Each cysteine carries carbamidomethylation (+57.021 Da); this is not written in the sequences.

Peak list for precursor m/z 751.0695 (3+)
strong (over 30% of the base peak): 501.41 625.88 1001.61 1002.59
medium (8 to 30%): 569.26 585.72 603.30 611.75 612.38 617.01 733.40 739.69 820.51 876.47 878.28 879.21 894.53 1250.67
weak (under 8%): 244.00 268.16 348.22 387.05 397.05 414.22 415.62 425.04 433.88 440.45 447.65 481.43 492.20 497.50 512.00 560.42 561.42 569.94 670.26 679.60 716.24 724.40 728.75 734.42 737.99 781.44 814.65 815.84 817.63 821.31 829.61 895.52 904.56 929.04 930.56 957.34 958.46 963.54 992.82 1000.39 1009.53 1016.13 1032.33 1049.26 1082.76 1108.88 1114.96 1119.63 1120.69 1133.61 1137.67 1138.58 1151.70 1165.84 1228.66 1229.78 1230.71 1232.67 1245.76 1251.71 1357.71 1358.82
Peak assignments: {"268.16": "y(2)", "501.41": "y(9)++", "569.26": "b(10)++", "603.30": "y(5)", "617.01": "b(11)-H2O++", "625.88": "b(11)++", "679.60": "y(12)++", "724.40": "b(6)", "781.44": "b(7)", "817.63": "y(7)", "876.47": "b(8)-H2O", "894.53": "b(8)", "895.52": "b(8) 13C", "904.56": "y(8)", "1001.61": "y(9)", "1002.59": "y(9) 13C", "1049.26": "b(19)++", "1137.67": "b(10)", "1138.58": "b(10) 13C", "1229.78": "y(11)", "1230.71": "y(11) 13C", "1250.67": "b(11)", "1251.71": "b(11) 13C", "1357.71": "y(12)"}
Assignment: EER(+10)EAVGIQDLPSTLYTALK(+8) - 0.99
Modified residues: a heavy SILAC label on R3 and a heavy SILAC label on K20 | Elemental formula: C86[13C]12H161N19[15N]6O34 | Intensity explained: 56% | Bond coverage: 11 of 19 | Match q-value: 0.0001 | Observed mass: 2250.187 Da | Residues whose order the peaks leave open: E1-V6, T14-L15, Y16-A18

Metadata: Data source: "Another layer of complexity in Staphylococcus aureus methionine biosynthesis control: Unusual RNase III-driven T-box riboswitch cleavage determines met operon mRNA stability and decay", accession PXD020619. Sample from Staphylococcus aureus subsp. aureus str. Newman. Recorded for this sample: strain: Newman; material: cells; medium: chemically defined medium without methionine; treatment: methionine addition after methionine deprivation; dose: 10 mM methionine. The peptides come from proteins digested with trypsin. Fragment m/z values are accurate only to about 0.5.